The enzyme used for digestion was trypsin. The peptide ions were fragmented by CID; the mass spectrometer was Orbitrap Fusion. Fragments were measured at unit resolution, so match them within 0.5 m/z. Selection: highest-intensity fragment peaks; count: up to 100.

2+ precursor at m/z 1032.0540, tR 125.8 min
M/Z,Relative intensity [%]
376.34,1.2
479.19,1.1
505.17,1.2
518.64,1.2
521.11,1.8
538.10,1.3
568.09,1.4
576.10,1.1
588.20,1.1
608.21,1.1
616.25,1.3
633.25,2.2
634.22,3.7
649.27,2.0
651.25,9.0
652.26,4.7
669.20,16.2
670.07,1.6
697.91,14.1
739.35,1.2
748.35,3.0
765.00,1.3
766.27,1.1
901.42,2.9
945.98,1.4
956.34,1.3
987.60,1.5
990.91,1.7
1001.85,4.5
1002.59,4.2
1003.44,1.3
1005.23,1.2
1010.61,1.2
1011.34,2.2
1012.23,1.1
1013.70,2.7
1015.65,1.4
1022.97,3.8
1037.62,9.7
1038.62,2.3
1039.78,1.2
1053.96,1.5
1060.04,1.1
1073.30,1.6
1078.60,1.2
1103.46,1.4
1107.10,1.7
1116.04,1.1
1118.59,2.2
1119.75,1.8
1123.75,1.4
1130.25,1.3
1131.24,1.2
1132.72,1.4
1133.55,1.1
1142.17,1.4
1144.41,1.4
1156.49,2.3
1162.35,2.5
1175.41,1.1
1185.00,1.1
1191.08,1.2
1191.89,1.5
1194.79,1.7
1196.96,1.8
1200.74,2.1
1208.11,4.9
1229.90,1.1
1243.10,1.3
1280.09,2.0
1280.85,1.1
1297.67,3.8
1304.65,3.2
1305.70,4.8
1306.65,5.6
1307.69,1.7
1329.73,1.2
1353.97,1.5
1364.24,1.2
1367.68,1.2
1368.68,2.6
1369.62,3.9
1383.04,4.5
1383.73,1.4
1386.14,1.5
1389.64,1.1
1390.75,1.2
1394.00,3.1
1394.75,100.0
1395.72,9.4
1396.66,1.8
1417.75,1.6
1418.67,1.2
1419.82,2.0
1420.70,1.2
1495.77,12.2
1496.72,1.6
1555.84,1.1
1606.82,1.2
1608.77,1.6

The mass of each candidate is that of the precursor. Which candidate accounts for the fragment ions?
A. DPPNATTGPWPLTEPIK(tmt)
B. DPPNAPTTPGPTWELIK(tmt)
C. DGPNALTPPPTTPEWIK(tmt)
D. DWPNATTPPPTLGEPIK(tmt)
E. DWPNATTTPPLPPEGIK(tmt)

The answer is DGPNALTPPPTTPEWIK(tmt), option C. How many b and y ions match? 2 for A, 2 for B, 17 for C, 1 for D and 2 for E.

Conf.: confident
Peak identities: 649.27 y9++, 651.25 b7-H2O, 669.20 b7, 670.07 b7 isotope, 697.91 y10++, 901.42 y5, 1002.59 y6, 1003.44 y6 isotope, 1022.97 p-H2O++, 1200.74 y8, 1297.67 y9, 1394.75 y10, 1395.72 y10 isotope, 1495.77 y11, 1496.72 y11 isotope